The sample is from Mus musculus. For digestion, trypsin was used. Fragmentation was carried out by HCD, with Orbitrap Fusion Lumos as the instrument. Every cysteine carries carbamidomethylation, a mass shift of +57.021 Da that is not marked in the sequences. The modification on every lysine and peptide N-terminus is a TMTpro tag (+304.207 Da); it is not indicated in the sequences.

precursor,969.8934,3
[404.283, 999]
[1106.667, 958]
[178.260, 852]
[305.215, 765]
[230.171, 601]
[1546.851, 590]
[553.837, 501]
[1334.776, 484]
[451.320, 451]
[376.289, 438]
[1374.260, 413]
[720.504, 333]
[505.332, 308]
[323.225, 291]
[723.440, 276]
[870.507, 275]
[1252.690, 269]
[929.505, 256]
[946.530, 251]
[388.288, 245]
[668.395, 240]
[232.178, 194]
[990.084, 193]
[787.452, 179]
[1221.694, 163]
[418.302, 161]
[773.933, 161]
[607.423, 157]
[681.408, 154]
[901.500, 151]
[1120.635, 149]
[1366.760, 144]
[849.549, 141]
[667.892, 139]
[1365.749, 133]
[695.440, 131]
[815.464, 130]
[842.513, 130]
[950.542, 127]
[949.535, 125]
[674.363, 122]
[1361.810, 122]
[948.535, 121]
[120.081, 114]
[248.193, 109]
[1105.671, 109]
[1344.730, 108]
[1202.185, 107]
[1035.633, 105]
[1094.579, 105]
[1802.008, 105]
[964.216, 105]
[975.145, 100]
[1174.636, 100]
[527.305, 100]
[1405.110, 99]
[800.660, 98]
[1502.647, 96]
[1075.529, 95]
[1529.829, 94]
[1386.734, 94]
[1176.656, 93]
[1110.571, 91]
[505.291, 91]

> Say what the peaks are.
120.081 (Imm-F), 305.215 (tag ion), 376.289 (a1), 404.283 (b1), 451.320 (y1), 505.332 (b2), 553.837 (y6++), 607.423 (y2), 667.892 (y8++), 668.395 (b3), 681.408 (b6++), 720.504 (y3), 773.933 (y10++), 787.452 (b8++), 815.464 (b4), 849.549 (y4), 901.500 (b10++), 929.505 (b5), 964.216 (precursor-NH3+++), 990.084 (y11++), 1035.633 (y5), 1094.579 (b13++), 1106.667 (y6), 1120.635 (y13++), 1221.694 (y7), 1252.690 (y15++), 1334.776 (y8), 1361.810 (b6), 1529.829 (y10-NH3), 1546.851 (y10), 1802.008 (b10)

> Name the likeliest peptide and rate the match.
* VTYFNKPDIDAWELRK (confidence 99%)

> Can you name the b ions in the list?
b1, b2, b3, b4, b5, b6, b8, b10 and b13.

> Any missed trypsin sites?
Missed sites: 1, after R15.

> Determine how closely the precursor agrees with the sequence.
The theoretical m/z is 969.8898, which gives an error of +3.7 ppm.